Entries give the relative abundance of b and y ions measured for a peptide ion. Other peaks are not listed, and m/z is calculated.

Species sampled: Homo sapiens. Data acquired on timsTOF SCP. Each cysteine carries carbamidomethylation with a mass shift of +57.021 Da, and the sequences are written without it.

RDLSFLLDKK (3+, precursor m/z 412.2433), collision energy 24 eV
385.219 / 100 (b3)
472.251 / 71 (b4)
616.403 / 41 (y5)
619.320 / 78 (b5)
763.471 / 72 (y6)

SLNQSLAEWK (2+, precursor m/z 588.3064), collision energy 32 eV
333.192 / 42 (y2)
443.225 / 39 (b4)
462.235 / 65 (y3)
530.257 / 34 (b5)
533.272 / 47 (y4)
643.341 / 35 (b6)
646.356 / 45 (y5)
733.388 / 56 (y6)
843.421 / 26 (b8)
861.446 / 53 (y7)
975.489 / 100 (y8)

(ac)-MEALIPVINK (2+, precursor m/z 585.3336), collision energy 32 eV
261.156 / 33 (y2)
303.101 / 41 (b2)
374.138 / 80 (b3)
374.240 / 22 (y3)
473.308 / 31 (y4)
487.222 / 48 (b4)
570.361 / 100 (y5)
600.306 / 23 (b5)
683.445 / 14 (y6)
796.529 / 47 (y7)
867.566 / 28 (y8)
996.609 / 23 (y9)

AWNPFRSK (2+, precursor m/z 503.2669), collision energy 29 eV
258.124 / 68 (b2)
372.167 / 25 (b3)
390.246 / 59 (y3)
469.219 / 56 (b4)
537.314 / 43 (y4)
634.367 / 99 (y5)
748.410 / 100 (y6)
772.389 / 18 (b6)
859.421 / 27 (b7)

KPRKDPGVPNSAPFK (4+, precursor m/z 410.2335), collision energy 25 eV
226.155 / 15 (b2)
294.181 / 74 (y2)
361.719 / 83 (b6++)
390.230 / 100 (b7++)
391.234 / 65 (y3)
439.764 / 80 (b8++)
462.271 / 51 (y4)
549.303 / 71 (y5)
625.378 / 80 (b5)
663.346 / 47 (y6)
722.431 / 45 (b6)

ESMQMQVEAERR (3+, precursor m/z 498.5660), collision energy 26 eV
331.220 / 82 (y2)
380.209 / 34 (y6++)
444.238 / 72 (y7++)
509.759 / 100 (y8++)
531.300 / 18 (y4)
573.788 / 38 (y9++)
639.308 / 35 (y10++)
660.342 / 29 (y5)
682.824 / 32 (y11++)
1018.510 / 25 (y8)

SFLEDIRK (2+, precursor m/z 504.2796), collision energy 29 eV
235.108 / 49 (b2)
303.214 / 14 (y2)
348.192 / 58 (b3)
416.298 / 53 (y3)
531.325 / 40 (y4)
660.367 / 53 (y5)
773.452 / 100 (y6)
861.446 / 37 (b7)
920.520 / 34 (y7)

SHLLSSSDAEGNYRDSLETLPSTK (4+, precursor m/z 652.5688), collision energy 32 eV
225.098 / 34 (b2)
335.193 / 62 (y3)
338.182 / 59 (b3)
414.198 / 62 (b8++)
432.245 / 100 (y4)
451.266 / 45 (b4)
538.298 / 63 (b5)
542.749 / 75 (b11++)
545.329 / 55 (y5)
625.330 / 88 (b6)
646.377 / 67 (y6)
705.367 / 40 (y12++)
712.362 / 32 (b7)
759.353 / 34 (b14++)
762.389 / 52 (y13++)
775.420 / 36 (y7)
790.899 / 60 (y14++)
816.866 / 61 (b15++)
827.389 / 91 (b8)
855.421 / 56 (y15++)
860.382 / 44 (b16++)
888.504 / 48 (y8)
890.939 / 63 (y16++)
898.427 / 33 (b9)
948.453 / 69 (y17++)
981.445 / 54 (b18++)
1027.469 / 21 (b10)
1084.491 / 40 (b11)
1260.614 / 32 (y23++)

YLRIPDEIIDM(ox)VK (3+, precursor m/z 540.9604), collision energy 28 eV
444.235 / 100 (b7++)
508.244 / 37 (y4)
546.340 / 75 (b4)
621.328 / 57 (y5)
729.405 / 68 (y12++)
887.462 / 26 (b7)
1000.546 / 50 (b8)